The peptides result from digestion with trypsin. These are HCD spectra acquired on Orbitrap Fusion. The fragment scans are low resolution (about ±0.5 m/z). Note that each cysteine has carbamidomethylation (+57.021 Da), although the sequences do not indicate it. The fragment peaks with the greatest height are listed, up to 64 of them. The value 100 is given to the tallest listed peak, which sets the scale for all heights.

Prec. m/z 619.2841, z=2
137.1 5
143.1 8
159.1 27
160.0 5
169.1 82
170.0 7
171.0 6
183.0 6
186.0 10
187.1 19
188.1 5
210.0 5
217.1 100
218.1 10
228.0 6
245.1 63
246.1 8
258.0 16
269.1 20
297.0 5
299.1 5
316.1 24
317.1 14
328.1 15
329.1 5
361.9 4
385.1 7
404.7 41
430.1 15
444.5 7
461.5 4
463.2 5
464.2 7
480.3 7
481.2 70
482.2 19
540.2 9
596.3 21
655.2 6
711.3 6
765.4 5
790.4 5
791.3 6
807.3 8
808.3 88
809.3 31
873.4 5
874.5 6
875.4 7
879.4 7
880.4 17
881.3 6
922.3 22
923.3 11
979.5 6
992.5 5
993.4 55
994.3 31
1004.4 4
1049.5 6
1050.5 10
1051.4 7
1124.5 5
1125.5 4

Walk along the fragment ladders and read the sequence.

The neutral mass calculated from the precursor m/z 619.2841 and charge 2+ is 1236.554 Da.

For the y series, read from the C-terminus and start from water plus a proton (19.018):
y2 269.1: +250.1 = possibly H + L/I, or S + Y (order not shown)
y4 481.2: +212.1 = possibly D + P, or L/I + V (order not shown)
y5 596.3: +115.1 = D
y6 711.3: +115.0 = D
y7 808.3: +97.0 = P
y8 922.3: +114.0 = N
y9 993.4: +71.1 = A
y10 1124.5: +131.1 = M
Step from the final y ion to the whole peptide (MH+): 113.1 = L/I

b series, reading in from the N-terminus, initial value a proton (1.007):
b2 245.1: +244.1 = possibly D + E, or F + P, or L/I + M, or M(+15.99) + P (order not shown)
b3 316.1: +71.0 = A
b4 430.1: +114.0 = N

Sequence with mass gaps: LMANPDD(212.1 Da)(250.1 Da). Each L may be isoleucine.

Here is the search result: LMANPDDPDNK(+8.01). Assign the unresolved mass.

The gap of 212.1 is PD, calculated 212.080.
The gap of 250.1 is NK(+8.01), calculated 250.152.
Calculated mass 1236.554 Da; observed 1236.554 Da.

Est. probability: 99%
Fragment ions: 137.1: y1-H2O; 217.1: a2; 228.0: b2-NH3; 245.1: b2; 269.1: y2; 316.1: b3; 404.7: y7^2; 430.1: b4; 463.2: y4-H2O; 464.2: y4-NH3; 481.2: y4; 482.2: y4 13C; 596.3: y5; 711.3: y6; 790.4: y7-H2O; 791.3: y7-NH3; 808.3: y7; 809.3: y7 13C; 922.3: y8; 923.3: y8 13C; 993.4: y9; 994.3: y9 13C; 1124.5: y10; 1125.5: y10 13C